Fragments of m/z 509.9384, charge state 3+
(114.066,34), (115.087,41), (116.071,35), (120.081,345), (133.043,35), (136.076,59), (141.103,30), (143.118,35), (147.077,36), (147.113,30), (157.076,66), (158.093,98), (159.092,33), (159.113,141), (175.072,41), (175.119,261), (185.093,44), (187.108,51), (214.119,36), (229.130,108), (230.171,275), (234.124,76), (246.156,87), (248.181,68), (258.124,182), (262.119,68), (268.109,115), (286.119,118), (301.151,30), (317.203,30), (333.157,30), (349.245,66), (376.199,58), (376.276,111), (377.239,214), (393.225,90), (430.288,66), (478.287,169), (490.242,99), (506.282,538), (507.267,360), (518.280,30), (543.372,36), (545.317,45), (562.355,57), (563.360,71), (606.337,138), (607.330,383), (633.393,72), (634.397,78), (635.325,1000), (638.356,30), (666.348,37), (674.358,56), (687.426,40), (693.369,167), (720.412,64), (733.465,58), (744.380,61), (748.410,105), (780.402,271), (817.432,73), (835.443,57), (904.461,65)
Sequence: [TMT6plex]-FEEISSVNFAR
Confidence: very high, 99%
Lower-ranked matches: n/a
Modifications: a TMT 6/10/11-plex tag on the N-terminus
Formula: C66[13C]4H107N16[15N]O21
Theoretical neutral mass: 1526.7932 Da
Explained intensity: 76%
Bonds covered: 10 of 10
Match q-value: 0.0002
Taxon: Drosophila melanogaster
Neutral mass: 1526.793 Da
Matched peaks:
120.081: imm F
147.077: int(SS-CO)
158.093: y1-NH3+
159.113: int(SV-CO)
175.072: int(SS)
175.119: y1+
187.108: int(SV)
214.119: int(VN)
229.130: y2-NH3+
230.171: cleaved tag
234.124: int(NF-CO)
246.156: y2+
262.119: int(NF)
301.151: int(SVN)
333.157: int(NFA)
349.245: a1+
376.199: y3-NH3+
377.239: b1+
393.225: y3+
478.287: a2+
490.242: y4-NH3+
506.282: b2+
507.267: y4+
606.337: y5+
607.330: a3+
635.325: b3+
693.369: y6+
720.412: a4+
748.410: b4+
780.402: y7+
817.432: b5-H2O+
835.443: b5+
904.461: b6-H2O+

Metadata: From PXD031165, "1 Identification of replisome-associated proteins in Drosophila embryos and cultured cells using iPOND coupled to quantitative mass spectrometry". Species of origin: Drosophila melanogaster. Conditions of this sample: extract: iPOND streptavidin pull-down of EdU-labelled nascent chromatin; multiplexed conditions: EdU pulse and thymidine chase replicates. Digestion: trypsin. Fragmentation was done with HCD.